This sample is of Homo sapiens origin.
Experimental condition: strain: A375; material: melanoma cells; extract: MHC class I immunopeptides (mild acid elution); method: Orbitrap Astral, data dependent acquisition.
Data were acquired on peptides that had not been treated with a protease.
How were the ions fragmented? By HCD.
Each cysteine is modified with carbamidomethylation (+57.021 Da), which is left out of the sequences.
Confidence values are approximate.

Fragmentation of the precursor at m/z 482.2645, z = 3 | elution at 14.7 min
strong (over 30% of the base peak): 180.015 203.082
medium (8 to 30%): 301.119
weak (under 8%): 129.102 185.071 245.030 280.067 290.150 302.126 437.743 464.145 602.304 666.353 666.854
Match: IKVDDNKKLGEW - 0.90
Modified residues: none
Elemental formula: C65H105N17O20
Error: -0.4 ppm
Backbone bonds with an ion: 3 of 11
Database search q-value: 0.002
Organism: Homo sapiens
Ion assignments: y7++ = 437.743, y10++ = 602.304, y11++ = 666.353, y11++ isotope = 666.854